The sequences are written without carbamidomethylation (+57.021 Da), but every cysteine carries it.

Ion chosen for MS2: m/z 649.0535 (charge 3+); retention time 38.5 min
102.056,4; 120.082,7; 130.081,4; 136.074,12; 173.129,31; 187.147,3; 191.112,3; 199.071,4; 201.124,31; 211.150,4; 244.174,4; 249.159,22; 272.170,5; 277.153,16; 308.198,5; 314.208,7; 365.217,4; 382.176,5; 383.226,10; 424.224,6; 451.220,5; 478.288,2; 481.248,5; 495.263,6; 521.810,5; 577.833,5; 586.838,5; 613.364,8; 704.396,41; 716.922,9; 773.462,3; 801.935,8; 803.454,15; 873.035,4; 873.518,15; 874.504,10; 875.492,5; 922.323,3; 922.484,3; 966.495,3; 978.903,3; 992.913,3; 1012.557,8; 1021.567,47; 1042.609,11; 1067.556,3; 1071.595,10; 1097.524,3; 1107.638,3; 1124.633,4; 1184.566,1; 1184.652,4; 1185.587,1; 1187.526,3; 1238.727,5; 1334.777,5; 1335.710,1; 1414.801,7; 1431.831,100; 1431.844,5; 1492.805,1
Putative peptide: TVLSLPPIINGAHSAITLK
Conf.: 90%
PTMs: none | Calculated mass: 1944.1408 Da | Bond coverage: 5 of 18
Peak identities: 173.129 [a2] | 201.124 [b2] | 308.198 [LPP internal] | 314.208 [b3] | 383.226 [b4-H2O] | 873.035 [y17(2+)] | 1107.638 [y11-NH3] | 1124.633 [y11] | 1334.777 [y13] | 1414.801 [y14-NH3] | 1431.831 [y14]

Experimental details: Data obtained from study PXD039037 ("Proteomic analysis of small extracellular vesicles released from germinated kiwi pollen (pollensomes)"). Derived from Actinidia chinensis. Experimental condition: material: extracellular vesicles from pollen; treatment: germinated pollen; medium: germination medium (10% sucrose, boric acid, calcium nitrate). Digestion was done with trypsin. Which instrument? TripleTOF 6600.